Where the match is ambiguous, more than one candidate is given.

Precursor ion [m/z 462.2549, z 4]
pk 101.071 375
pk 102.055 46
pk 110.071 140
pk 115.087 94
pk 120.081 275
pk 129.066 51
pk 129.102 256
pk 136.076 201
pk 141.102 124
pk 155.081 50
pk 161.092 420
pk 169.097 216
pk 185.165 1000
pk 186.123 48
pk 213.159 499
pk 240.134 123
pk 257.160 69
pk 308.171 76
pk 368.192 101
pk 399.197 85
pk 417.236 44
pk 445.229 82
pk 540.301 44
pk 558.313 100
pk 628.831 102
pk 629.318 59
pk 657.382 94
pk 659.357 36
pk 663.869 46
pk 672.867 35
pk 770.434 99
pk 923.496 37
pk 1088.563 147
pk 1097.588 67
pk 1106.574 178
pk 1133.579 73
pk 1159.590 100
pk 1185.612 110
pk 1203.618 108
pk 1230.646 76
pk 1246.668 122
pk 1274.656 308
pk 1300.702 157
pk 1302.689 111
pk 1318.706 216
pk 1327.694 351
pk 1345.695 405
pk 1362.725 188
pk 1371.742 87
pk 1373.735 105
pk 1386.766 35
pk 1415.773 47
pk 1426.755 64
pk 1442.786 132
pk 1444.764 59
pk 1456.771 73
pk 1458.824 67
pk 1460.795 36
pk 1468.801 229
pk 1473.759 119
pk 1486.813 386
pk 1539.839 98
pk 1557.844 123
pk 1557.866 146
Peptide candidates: {"IVLGHHLGKDFTPAAQAA": 0.90}
Calculated monoisotopic mass: 1844.9897 Da | Error: +0.4 ppm | Explained intensity: 52% | Cleavages seen: 8 of 17
Fragment assignments: 185.165: a2, 213.159: b2, 161.092: y2, 1486.813: b14, 101.071: immonium Q, 120.081: immonium F, 1468.801: b14-H2O, 169.097: int PA, 1318.706: b12, 1300.702: b12-H2O, 110.071: immonium H, 141.102: int PA-CO, 1557.844: b15, 240.134: int PAA, 368.192: int PAAQ, 1539.839: b15-H2O, 657.382: b6, 445.229: int LGHH, 308.171: int LGH, 1458.824: a14, 629.318: y7, 186.123: int GK, 1415.773: b13, 923.496: prec++

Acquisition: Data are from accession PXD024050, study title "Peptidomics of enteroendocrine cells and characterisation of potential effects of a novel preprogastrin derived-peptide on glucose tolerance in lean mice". Organism of origin: Mus musculus. The peptides were analyzed without enzymatic digestion. The peptides were measured on Q Exactive.